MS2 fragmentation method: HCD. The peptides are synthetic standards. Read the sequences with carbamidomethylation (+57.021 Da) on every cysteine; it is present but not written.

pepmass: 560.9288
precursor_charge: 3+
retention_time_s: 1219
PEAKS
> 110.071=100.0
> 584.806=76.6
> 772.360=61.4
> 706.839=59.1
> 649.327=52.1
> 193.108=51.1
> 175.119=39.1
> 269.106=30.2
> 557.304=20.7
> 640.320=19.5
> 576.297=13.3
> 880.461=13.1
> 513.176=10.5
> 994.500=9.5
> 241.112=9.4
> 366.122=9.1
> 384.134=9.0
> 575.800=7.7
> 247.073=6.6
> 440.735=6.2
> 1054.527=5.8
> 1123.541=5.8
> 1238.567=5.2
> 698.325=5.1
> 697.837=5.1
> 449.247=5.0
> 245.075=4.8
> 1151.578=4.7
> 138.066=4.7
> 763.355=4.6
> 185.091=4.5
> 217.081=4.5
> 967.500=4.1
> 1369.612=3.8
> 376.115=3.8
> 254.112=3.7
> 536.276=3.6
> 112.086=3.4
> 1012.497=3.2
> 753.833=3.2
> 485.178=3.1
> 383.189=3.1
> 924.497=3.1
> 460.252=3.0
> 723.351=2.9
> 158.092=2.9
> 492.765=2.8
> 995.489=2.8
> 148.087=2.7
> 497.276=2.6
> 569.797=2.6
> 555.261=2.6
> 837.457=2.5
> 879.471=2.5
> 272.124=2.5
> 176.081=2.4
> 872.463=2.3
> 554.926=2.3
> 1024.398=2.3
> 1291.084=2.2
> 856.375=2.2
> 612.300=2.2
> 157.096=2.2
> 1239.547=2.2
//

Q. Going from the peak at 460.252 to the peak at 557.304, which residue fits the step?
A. The gap amounts to 97.052; the matching residue is proline (P) at residue mass 97.053.

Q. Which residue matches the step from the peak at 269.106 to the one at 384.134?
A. Gap: 115.028 | Match: aspartate (D) | Residue mass: 115.027

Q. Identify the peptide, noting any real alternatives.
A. HMDEPSSPSRPGLDR
Confidence: 99%

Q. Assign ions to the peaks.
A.
m/z 110.071: immonium H
m/z 112.086: immonium R-NH3
m/z 157.096: internal PS-CO
m/z 158.092: y(1)-NH3
m/z 175.119: y(1)
m/z 185.091: internal PS
m/z 217.081: internal DE-CO
m/z 241.112: a(2)
m/z 245.075: internal DE
m/z 247.073: internal MD
m/z 254.112: internal PSS-H2O
m/z 269.106: b(2)
m/z 272.124: internal PSS
m/z 366.122: b(3)-H2O
m/z 376.115: internal MDE
m/z 383.189: internal PGLD
m/z 384.134: b(3)
m/z 440.735: y(8)-NH3^2
m/z 449.247: y(8)^2
m/z 460.252: y(4)
m/z 485.178: a(4)
m/z 492.765: y(9)^2
m/z 513.176: b(4)
m/z 536.276: y(10)^2
m/z 554.926: p-H2O^3
m/z 555.261: p-H2O^3+i
m/z 557.304: y(5)
m/z 575.800: y(11)-H2O^2
m/z 576.297: y(11)-NH3^2
m/z 584.806: y(11)^2
m/z 640.320: y(12)-H2O^2
m/z 649.327: y(12)^2
m/z 697.837: y(13)-H2O^2
m/z 698.325: y(13)-NH3^2
m/z 706.839: y(13)^2
m/z 753.833: b(14)^2
m/z 763.355: y(14)-H2O^2
m/z 772.360: y(14)^2
m/z 879.471: y(8)-H2O
m/z 880.461: y(8)-NH3
m/z 967.500: y(9)-NH3
m/z 1054.527: y(10)-NH3
m/z 1151.578: y(11)-NH3

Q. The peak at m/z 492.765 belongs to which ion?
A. The m/z 492.765 peak is y(9)^2, meaning the last 9 residues (SPSRPGLDR), charge 2+.

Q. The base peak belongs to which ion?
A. At m/z 110.071 the ion is immonium H, which denotes the immonium ion of histidine.

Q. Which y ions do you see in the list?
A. y1, y4, y5, y8, y9, y10, y11, y12, y13 and y14.

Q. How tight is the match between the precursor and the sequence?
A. Theory gives m/z 560.9301; the error is then -2.4 ppm.